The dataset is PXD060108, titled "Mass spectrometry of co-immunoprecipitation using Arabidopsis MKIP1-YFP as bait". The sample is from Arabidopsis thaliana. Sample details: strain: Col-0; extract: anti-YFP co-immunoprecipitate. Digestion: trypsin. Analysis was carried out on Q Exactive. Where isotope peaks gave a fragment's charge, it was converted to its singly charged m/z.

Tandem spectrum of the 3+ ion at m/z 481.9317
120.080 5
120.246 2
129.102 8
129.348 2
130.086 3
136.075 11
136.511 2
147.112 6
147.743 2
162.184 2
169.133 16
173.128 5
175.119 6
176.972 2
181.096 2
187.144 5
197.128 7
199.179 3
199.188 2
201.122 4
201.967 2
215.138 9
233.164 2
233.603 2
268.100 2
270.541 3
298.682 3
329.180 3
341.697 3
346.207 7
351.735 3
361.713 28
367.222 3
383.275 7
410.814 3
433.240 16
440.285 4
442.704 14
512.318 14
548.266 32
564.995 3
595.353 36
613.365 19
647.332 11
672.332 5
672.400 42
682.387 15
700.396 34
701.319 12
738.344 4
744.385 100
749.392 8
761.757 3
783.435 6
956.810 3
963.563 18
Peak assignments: 147.11 y1, 346.21 y3, 433.24 y4, 548.27 y5, 647.33 y6, 744.39 y7, 383.28 b3, 512.32 b4, 613.37 b5, 700.40 b6, 129.10 y1-H2O, 130.09 y1-NH3, 201.12 y2-NH3, 329.18 y3-NH3, 595.35 b5-H2O, 682.39 b6-H2O, 341.70 b6-H2O²⁺, 672.40 a6, 169.13 PV-CO internal, 197.13 PV internal
ID: RLLETSPVDSQAK (firm, 99%)
Formula: C61H106N18O22
Theoretical neutral mass: 1442.7729 Da
Explained intensity: 67%
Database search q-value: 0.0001
Observed mass: 1442.773 Da
Order not fixed by the main ion series: R1-L3, Q11-A12